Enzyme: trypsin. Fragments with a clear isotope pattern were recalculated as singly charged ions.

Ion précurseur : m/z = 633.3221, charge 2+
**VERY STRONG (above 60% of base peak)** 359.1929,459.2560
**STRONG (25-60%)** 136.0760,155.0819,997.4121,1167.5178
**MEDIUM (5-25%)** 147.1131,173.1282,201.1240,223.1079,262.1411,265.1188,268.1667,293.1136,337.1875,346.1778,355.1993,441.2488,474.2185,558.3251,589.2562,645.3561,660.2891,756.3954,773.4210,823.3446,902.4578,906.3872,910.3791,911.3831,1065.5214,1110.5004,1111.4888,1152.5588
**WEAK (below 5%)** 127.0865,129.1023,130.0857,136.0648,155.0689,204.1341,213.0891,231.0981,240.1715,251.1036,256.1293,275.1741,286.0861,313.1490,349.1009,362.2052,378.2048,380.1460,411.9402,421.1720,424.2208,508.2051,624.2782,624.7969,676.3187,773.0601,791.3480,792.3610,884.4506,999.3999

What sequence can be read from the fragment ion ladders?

Taking the precursor at m/z 633.3221 with its charge of 2+, we get a neutral mass of 1264.630 Da.

y ions, from the C-terminus, starting at water plus a proton (19.018):
y1 147.1131: +128.0953 = K
y2 204.1341: +57.0210 = G
y3 275.1741: +71.0400 = A
y4 362.2052: +87.0311 = S
y5 459.2560: +97.0508 = P
y6 558.3251: +99.0691 = V
y7 645.3561: +87.0310 = S
y8 773.4210: +128.0649 = Q
y9 902.4578: +129.0368 = E
y10 1065.5214: +163.0636 = Y
y11 1152.5588: +87.0374 = S
How far from the last y ion to MH+? 113.08 = L/I

With a calculated mass of 1264.630 Da, LSYEQSVPSAGK is the matched peptide. The ladders do not distinguish L from I.

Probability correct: 99%
Annotation:
y1 147.1131
y2 204.1341
y3 275.1741
y4 362.2052
y5 459.2560
y6 558.3251
y7 645.3561
y8 773.4210
y9 902.4578
y10 1065.5214
y11 1152.5588
b2 201.1240
y1-H2O 129.1023
y1-NH3 130.0857
y5-H2O 441.2488
y8-NH3 756.3954
y8-H2O(2+) 378.2048
y9-H2O 884.4506
b3-H2O 346.1778
a2 173.1282
internal SY-CO 223.1079
internal SY 251.1036
internal PSA 256.1293
internal YE-CO 265.1188
internal YE 293.1136
internal PSAG 313.1490
internal VPSA 355.1993
internal SYE 380.1460
internal YEQ 421.1720
internal SYEQ 508.2051
imm Y 136.0760